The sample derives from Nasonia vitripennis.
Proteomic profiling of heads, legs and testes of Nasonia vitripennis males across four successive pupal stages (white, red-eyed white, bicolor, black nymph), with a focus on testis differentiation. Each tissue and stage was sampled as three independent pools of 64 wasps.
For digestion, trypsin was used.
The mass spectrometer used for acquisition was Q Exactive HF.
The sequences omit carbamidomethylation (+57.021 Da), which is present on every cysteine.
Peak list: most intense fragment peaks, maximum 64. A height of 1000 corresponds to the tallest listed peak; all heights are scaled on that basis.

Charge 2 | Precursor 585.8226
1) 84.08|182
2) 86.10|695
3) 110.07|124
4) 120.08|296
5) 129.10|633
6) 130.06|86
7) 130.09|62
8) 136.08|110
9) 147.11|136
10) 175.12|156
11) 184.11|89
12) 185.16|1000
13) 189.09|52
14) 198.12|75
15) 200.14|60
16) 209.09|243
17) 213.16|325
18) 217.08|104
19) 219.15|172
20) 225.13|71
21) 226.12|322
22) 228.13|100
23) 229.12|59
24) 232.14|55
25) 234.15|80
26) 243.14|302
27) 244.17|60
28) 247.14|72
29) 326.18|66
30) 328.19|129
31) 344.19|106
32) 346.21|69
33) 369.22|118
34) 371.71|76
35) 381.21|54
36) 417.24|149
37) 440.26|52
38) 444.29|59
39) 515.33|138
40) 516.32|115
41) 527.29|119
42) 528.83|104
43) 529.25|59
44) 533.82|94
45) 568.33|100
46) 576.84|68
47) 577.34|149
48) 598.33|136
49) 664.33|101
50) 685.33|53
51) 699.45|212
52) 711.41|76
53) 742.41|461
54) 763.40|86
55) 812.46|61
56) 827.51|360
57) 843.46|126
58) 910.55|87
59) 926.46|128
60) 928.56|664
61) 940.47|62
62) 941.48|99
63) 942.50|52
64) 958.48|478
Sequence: VIDTPEVAQAK
Est. probability: 0.80
Also possible: VLDTPEVAQAK, 0.15
Precursor neutral mass: 1169.631 Da
Annotated peaks (best match):
84.08,immonium K-NH3
86.10,immonium L/I
129.10,y(1)-H2O
130.09,y(1)-NH3
147.11,y(1)
185.16,a(2)
200.14,y(2)-H2O
213.16,b(2)
328.19,b(3)
346.21,y(3)
371.71,y(7)^2
417.24,y(4)
516.32,y(5)
742.41,y(7)
843.46,y(8)
940.47,y(9)-H2O
958.48,y(9)
Further peaks fit a co-eluting peptide: NKTQLAAVIGR [z=2] - y(1) 175.12, y(2) 232.14, b(2) 243.14, b(3) 344.19, y(4) 444.29, y(5) 515.33, y(7) 699.45, y(8) 827.51, y(9) 928.56